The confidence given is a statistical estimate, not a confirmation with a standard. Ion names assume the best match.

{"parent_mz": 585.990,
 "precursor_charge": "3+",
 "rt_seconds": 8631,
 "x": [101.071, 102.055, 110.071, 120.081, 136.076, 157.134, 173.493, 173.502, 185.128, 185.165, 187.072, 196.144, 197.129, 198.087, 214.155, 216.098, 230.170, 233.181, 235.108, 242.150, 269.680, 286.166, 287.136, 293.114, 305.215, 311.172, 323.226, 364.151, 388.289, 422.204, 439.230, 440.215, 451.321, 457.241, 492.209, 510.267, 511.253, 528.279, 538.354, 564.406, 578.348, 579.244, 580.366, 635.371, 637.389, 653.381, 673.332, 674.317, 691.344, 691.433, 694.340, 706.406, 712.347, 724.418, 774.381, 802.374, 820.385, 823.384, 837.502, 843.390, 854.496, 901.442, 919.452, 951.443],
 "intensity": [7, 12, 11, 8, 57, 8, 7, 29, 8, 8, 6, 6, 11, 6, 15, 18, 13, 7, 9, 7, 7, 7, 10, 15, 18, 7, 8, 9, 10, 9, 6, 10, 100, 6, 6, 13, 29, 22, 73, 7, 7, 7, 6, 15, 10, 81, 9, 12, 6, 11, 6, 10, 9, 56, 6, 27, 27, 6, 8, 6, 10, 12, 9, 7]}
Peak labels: y1 +K(+304.21) 451.32, y2 +S 538.35, y2++ 269.68, y3 +D 653.38, y4 +A 724.42, y5 +L 837.50, b2 +QI 242.15, b4 +SQ 457.24, b5 +A 528.28, b6 +Y 691.34, b7 +E 820.39, b8 +V 919.45, y3-H2O 635.37, y4-H2O 706.41, b3-H2O 311.17, b4-H2O 439.23, b4-NH3 440.22, b5-H2O 510.27, b5-NH3 511.25, b6-H2O 673.33, b6-NH3 674.32, b7-H2O 802.37, b8-H2O 901.44, a1 101.07, a2 214.16, internal-LA-CO 157.13, internal-LA 185.13, internal-AD 187.07, internal-SQ-H2O 198.09, internal-SQ 216.10, internal-AY 235.11, internal-SQA 287.14, internal-YE 293.11, internal-AYE 364.15, internal-QAYE 492.21, imm E 102.06, imm Y 136.08, cleaved tag 305.22
Proposed peptide: QISQAYEVLADSK(+304.21) (0.99)
Mods: a TMTpro tag on K13; Chemical formula: C71[13C]7H127N17[15N]2O26; Protein: DnaJ homolog subfamily A member 1 (Dnaja1, P63037); Protein positions: 47-59

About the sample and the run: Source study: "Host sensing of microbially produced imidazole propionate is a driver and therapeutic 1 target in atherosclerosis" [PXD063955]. Species: Mus musculus. The peptides come from proteins digested with trypsin. Measured on Orbitrap Fusion (HCD).